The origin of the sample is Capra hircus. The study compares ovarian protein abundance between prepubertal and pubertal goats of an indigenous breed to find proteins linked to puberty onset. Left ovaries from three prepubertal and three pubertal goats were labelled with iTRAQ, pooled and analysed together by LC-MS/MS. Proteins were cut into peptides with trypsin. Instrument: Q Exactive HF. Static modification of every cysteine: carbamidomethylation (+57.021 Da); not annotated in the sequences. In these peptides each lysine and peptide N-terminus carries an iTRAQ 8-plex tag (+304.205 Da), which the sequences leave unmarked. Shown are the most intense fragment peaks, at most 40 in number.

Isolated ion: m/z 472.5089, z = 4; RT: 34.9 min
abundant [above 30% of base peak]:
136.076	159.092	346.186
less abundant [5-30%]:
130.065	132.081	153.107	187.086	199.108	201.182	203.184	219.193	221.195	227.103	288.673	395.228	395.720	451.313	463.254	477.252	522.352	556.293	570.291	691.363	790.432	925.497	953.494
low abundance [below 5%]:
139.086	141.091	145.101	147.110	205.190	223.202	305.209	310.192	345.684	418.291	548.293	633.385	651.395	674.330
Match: RDDVYWPEAK
Conf.: high
Chemical formula: C72[13C]14H131N21[15N]2O24
Theoretical neutral mass: 1886.0148 Da
Precursor mass error: -4.4 ppm
Neutral mass: 1886.006 Da
Order taken from the database: R1-D2
Ions assigned:
* 451.313 = y1
* 522.352 = y2
* 651.395 = y3
* 288.673 = b2++
* 691.363 = b3
* 346.186 = b3++
* 790.432 = b4
* 395.720 = b4++
* 953.494 = b5
* 477.252 = b5++
* 570.291 = b6++
* 633.385 = y3-H2O
* 674.330 = b3-NH3
* 925.497 = a5
* 199.108 = int(PE-CO)
* 227.103 = int(PE)
* 136.076 = imm Y
* 159.092 = imm W
* 305.209 = cleaved tag